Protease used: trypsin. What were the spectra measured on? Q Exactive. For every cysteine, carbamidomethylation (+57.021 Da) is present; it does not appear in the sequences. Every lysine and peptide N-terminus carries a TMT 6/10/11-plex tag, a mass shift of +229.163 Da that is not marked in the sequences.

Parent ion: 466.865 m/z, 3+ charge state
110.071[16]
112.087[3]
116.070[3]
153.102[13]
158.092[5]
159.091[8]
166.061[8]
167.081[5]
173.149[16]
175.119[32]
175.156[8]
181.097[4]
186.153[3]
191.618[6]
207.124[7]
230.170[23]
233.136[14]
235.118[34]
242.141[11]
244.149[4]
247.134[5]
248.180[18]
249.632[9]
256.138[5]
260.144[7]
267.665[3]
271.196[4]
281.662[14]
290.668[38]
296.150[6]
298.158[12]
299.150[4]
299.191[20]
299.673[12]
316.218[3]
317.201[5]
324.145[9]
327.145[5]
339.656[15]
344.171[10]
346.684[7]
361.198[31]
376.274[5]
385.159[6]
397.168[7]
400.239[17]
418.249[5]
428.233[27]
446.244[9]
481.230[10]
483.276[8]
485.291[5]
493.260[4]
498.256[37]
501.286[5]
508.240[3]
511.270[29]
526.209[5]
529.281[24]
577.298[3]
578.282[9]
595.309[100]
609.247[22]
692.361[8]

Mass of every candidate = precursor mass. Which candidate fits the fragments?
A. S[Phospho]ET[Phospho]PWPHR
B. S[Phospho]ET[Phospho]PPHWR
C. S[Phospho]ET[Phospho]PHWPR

It's B: S[Phospho]ET[Phospho]PPHWR.

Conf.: high
Fragment annotation:
595.309 y4
498.256 y3
235.118 int PH
175.119 y1
361.198 y2
428.233 b2-98
230.170 whole tag
609.247 b3-98
110.071 immonium H
298.158 y4(2+)
481.230 y3-17
344.171 y2-17
249.632 y3(2+)
324.145 int HW
578.282 y4-17
692.361 y5
159.091 immonium W
397.168 b1
207.124 int PH-28
346.684 y5(2+)
296.150 int HW-28
158.092 y1-17
526.209 b2
577.298 y4-18
112.087 immonium R-17